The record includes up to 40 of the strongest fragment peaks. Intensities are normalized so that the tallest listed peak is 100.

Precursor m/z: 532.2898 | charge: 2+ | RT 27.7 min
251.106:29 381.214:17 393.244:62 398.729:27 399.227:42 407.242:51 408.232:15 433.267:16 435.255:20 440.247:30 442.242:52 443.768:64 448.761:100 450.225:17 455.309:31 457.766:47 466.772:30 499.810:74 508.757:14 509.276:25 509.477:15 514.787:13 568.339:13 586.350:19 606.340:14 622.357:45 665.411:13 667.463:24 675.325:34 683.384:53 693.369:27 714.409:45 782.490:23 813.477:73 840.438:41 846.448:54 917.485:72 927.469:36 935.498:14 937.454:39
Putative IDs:
1. ARVKMQVTM	0.99
PTMs: none
Molecular formula: C44H82N14O12S2
Monoisotopic mass: 1062.5678 Da
Precursor mass error: -2.6 ppm
Explained intensity: 30%
Bond coverage: 5 of 8
Precursor neutral mass: 1062.565 Da
Residues whose order the peaks leave open: A1-K4
Assigned peaks: b8-H2O²⁺ 448.76, b7 813.48, b7²⁺ 407.24, b8²⁺ 457.77, b6 714.41, b4 455.31, y2 251.11, b7-NH3²⁺ 398.73, b5 586.35, b5-H2O 568.34

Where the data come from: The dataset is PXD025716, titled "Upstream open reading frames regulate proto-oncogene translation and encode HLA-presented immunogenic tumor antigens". The sample was obtained from Homo sapiens. HLA class I immunoaffinity purification with pan-HLA antibody W6/32 from CD34-enriched progenitor cells; peptides separated on 25 cm PepMap nano-LC column, 90 min gradient, Orbitrap Fusion Lumos, data-dependent top-speed CID, m/z 400–650. Data were acquired on peptides that had not been treated with a protease. The technique used to fragment the peptides was CID.